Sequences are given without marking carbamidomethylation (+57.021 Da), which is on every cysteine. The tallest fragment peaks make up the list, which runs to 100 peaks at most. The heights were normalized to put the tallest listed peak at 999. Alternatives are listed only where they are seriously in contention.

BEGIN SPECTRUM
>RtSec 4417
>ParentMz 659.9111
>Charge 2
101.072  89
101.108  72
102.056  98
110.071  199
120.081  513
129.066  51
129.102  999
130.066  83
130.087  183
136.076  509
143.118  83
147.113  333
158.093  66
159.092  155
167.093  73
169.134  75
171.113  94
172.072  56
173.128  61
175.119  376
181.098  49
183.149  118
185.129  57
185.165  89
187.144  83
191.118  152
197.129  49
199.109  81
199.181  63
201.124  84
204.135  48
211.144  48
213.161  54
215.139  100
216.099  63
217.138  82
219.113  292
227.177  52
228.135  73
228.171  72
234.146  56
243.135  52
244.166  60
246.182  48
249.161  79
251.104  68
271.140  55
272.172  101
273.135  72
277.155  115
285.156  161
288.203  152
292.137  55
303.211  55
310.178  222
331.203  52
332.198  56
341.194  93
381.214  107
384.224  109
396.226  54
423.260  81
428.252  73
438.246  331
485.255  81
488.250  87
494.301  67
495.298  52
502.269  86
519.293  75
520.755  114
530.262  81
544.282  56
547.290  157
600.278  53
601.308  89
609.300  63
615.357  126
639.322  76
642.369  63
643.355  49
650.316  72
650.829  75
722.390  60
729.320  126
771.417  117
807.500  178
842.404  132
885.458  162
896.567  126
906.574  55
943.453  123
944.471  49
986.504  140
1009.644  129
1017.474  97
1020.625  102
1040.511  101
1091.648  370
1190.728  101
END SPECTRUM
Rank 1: KVANVSLLALYK
P(correct): 99%
Modifications: none; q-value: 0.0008; Protein: Small ribosomal subunit protein uS12 (RPS23, P62266); Location: 124-135; Protein's organism: Homo sapiens; Measured neutral mass: 1317.808 Da; Specificity: one end was not made by the enzyme
Peaks accounted for:
y1 147.113
y2 310.178
y3 423.260
y4 494.301
y7 807.500
y8 906.574
y9 1020.625
y10 1091.648
y11 1190.728
b2 228.171
b9 896.567
b10 1009.644
y1-H2O 129.102
y1-NH3 130.087
b2-NH3 211.144
b4-NH3 396.226
b5-NH3 495.298
a1 101.108
internal VAN 285.156
internal VANV 384.224
Y immonium 136.076

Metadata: The biological source of the sample is Homo sapiens. Sample details: material: cells; extract: anti-Flag immunoprecipitation. Enzymatic digestion was performed using trypsin. Mass spectrometer Q Exactive HF, fragmentation HCD.